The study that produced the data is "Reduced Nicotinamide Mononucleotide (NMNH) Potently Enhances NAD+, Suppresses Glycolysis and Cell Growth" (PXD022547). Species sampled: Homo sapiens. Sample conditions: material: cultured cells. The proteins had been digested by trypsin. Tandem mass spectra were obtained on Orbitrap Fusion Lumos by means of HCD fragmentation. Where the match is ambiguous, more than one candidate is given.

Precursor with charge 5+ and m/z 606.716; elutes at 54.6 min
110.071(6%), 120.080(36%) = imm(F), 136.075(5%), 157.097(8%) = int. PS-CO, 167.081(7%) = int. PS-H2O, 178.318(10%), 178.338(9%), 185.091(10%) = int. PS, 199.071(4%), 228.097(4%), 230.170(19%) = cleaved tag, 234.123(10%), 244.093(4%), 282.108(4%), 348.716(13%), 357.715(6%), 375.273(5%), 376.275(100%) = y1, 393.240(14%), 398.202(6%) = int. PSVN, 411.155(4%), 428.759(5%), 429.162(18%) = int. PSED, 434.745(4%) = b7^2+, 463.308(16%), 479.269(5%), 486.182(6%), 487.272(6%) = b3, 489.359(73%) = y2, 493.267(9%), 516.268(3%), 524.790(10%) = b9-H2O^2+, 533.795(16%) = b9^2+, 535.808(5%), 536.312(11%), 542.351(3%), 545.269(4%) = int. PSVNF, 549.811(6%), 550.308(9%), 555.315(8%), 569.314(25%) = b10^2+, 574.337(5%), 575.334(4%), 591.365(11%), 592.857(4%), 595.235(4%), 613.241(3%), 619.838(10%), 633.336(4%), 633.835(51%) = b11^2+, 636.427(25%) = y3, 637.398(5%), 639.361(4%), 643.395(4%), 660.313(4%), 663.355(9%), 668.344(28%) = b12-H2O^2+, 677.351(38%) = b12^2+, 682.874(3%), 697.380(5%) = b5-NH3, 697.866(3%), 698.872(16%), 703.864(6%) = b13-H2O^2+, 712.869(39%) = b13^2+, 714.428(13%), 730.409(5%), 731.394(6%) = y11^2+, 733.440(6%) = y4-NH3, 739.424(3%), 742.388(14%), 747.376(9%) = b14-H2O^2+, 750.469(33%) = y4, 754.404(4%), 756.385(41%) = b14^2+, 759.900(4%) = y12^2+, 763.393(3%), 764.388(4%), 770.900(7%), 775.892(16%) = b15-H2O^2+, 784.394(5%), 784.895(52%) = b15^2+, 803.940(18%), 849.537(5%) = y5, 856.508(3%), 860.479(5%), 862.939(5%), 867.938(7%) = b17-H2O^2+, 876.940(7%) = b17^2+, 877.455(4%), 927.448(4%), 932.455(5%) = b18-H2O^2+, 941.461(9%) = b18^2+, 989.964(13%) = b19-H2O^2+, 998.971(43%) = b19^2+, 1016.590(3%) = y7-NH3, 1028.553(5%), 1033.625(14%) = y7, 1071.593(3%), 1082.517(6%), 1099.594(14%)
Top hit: [+229.1629]-AGEARPGPTAESASGPSEDPSVNFLK[+229.1629], very strong, 99%
Formula: C125[13C]8H211N33[15N]2O45; Species: Homo sapiens; Measured neutral mass: 3028.544 Da